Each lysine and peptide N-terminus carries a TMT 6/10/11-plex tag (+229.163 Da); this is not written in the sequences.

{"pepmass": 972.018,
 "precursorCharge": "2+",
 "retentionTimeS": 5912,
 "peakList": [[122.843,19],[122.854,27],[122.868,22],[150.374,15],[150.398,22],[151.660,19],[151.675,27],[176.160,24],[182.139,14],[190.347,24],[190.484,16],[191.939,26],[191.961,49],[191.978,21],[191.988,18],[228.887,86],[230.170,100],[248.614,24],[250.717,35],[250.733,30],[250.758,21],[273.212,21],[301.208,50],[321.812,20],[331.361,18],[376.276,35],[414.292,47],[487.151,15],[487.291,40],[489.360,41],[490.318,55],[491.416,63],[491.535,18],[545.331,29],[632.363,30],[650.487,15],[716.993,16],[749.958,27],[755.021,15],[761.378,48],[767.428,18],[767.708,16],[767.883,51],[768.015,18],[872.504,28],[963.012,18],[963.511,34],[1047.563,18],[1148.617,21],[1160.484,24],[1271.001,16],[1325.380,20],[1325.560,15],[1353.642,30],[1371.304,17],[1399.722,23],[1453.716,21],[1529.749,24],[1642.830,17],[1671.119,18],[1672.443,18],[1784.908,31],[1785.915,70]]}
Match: ALMSYTSQNLDNK
Match probability: 99%
Calculated mass: 1942.0236 Da
Intensity explained: 29%
Bonds covered: 8 of 12
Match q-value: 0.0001
Observed mass: 1942.021 Da
Residues whose order the peaks leave open: S7-D11
Explained peaks:
376.276 → y1 +K
490.318 → y2 +N
1047.563 → y7
1148.617 → y8 +T
1529.749 → y11 +MSY
1642.830 → y12 +L
301.208 → b1 +A
414.292 → b2 +L
545.331 → b3 +M
632.363 → b4 +S
1453.716 → b11
273.212 → a1
963.012 → p-H2O 2+
963.511 → p-NH3 2+
230.170 → cleaved tag

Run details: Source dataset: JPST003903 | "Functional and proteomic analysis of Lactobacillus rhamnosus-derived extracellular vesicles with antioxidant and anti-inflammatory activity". Organism of origin: Lacticaseibacillus rhamnosus. The sample: strain: BS-Pro-8 (KCTC 15876BP); material: bacterial vesicles (extracellular vesicles and cell-derived vesicles, pooled); method: TMT 6-plex, nano-LC C18, Orbitrap Exploris 480; tmt channels: extracellular vesicles and cell-derived vesicles. Proteins were proteolysed with trypsin. The spectra were recorded with HCD fragmentation.